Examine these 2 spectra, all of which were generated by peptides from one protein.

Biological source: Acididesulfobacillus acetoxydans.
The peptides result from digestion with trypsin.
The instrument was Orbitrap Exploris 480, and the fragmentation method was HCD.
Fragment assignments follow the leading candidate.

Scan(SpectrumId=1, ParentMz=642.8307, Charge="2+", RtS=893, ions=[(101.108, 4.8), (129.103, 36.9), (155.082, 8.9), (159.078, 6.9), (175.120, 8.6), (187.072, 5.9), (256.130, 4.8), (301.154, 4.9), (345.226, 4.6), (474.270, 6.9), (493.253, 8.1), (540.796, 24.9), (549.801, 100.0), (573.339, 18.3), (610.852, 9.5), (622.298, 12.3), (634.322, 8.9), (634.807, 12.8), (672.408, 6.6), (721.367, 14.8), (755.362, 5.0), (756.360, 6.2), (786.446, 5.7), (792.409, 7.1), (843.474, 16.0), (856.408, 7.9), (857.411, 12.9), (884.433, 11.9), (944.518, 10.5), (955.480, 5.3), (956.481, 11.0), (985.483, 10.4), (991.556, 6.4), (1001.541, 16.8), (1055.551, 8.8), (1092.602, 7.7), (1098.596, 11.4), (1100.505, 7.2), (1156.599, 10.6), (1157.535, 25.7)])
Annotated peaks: 155.082 [internal PG]; 159.078 [a2+]; 175.120 [y1+]; 187.072 [b2+]; 256.130 [a3+]; 345.226 [y3+]; 474.270 [y4+]; 540.796 [y11-H2O++]; 549.801 [y11++]; 573.339 [y5+]; 634.322 [parent-NH3++]; 672.408 [y6+]; 786.446 [y7+]; 843.474 [y8+]; 944.518 [y9+]; 1001.541 [y10+]; 1098.596 [y11+]
Top hit: GEPGTGNVVEAVR (confidence 90%)
Likely interfering peptide: KGDTYVEFGGGR/2 at m/z 643.31, with 301.154 [b3+]; 493.253 [y5+]; 622.298 [y6+]; 721.367 [y7+]; 884.433 [y8+]; 985.483 [y9+]; 1100.505 [y10+]; 1157.535 [y11+]

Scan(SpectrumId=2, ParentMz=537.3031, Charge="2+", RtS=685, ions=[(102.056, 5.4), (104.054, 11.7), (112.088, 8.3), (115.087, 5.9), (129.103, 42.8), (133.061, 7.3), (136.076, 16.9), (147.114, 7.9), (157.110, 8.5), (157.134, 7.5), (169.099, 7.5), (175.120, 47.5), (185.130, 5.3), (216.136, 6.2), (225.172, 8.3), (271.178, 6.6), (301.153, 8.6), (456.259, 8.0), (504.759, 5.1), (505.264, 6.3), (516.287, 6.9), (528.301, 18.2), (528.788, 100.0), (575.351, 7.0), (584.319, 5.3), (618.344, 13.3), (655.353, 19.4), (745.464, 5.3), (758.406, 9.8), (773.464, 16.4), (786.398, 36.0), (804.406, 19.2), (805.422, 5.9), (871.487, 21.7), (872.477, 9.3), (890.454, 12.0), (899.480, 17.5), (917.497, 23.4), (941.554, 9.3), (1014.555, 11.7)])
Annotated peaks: 102.056 [E immonium]; 104.054 [M immonium]; 112.088 [R-NH3 immonium]; 157.110 [y1-H2O+]; 175.120 [y1+]; 271.178 [y2-NH3+]; 456.259 [b4+]; 528.301 [parent-H2O++]; 528.788 [parent-NH3++]; 584.319 [b6+]; 618.344 [y6+]; 655.353 [b7+]; 758.406 [a8+]; 786.398 [b8+]; 804.406 [y8+]; 871.487 [a9+]; 899.480 [b9+]; 917.497 [y9+]
Top hit: RIGEGAAMIR (confidence 99%)

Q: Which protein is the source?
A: Pyridoxal 5'-phosphate synthase subunit PdxS (pdxS, A0A8S0XAI0).

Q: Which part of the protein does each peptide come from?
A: RIGEGAAMIR (138-147), GEPGTGNVVEAVR (150-162).

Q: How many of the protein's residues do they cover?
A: The coverage comes to 23 of 294 residues, or 8%.